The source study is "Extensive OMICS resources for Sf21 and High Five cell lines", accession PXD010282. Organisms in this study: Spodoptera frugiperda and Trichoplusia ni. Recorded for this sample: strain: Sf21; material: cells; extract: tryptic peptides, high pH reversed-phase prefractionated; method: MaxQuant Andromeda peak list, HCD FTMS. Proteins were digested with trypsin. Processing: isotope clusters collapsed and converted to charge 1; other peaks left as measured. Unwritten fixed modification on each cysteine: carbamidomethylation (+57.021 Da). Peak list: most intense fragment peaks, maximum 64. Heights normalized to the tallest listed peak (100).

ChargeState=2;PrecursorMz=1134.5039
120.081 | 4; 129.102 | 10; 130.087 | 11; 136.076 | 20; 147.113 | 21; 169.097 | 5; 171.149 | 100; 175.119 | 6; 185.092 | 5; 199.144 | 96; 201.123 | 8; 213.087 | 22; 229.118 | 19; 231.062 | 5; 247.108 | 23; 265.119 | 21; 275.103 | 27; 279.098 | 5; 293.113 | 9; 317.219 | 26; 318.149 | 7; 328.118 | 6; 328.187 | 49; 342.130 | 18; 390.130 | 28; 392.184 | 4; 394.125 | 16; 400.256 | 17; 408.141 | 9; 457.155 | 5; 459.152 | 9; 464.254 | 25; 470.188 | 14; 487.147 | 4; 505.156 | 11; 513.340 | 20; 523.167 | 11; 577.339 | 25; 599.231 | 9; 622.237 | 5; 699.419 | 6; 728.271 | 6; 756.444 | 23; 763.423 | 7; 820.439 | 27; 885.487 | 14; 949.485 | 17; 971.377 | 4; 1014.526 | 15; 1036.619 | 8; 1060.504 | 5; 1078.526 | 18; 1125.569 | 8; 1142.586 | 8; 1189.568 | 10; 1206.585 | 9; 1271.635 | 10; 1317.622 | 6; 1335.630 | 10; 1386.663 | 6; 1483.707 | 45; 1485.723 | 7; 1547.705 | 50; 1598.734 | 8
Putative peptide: VVEYDDPDEQEEGWLM[Oxidation]GIK, 0.99
Error: -0.3 ppm
Bond coverage: 13 of 18
Residues whose order the peaks leave open: Y4-D6, P7-D8, G17-I18
Fragment matches: 129.102 y1-H2O; 130.087 y1-NH3; 136.076 Imm-Y; 147.113 y1; 171.149 a2; 185.092 internal-DP-CO; 199.144 b2; 201.123 internal-VE-CO; 213.087 internal-DP; 229.118 internal-VE; 231.062 internal-DD; 265.119 internal-EY-CO; 275.103 internal-EY-H2O; 279.098 internal-YD; 293.113 internal-EY; 317.219 y3; 318.149 internal-LM[Oxidation]G; 328.187 b3; 342.130 internal-PDE; 390.130 internal-EYD-H2O; 392.184 internal-VEY; 394.125 internal-YDD; 400.256 y4-CH4SO; 408.141 internal-EYD; 457.155 internal-DPDE; 464.254 y4; 470.188 internal-PDEQ; 513.340 y5-CH4SO; 523.167 internal-EYDD; 577.339 y5; 599.231 internal-PDEQE; 699.419 y6-CH4SO; 728.271 internal-PDEQEE; 756.444 y7-CH4SO; 763.423 y6; 820.439 y7; 885.487 y8-CH4SO; 949.485 y8; 1014.526 y9-CH4SO; 1078.526 y9; 1142.586 y10-CH4SO; 1189.568 y10-NH3; 1206.585 y10; 1271.635 y11-CH4SO; 1317.622 y11-H2O; 1335.630 y11; 1386.663 y12-CH4SO; 1483.707 y13-CH4SO; 1547.705 y13; 1598.734 y14-CH4SO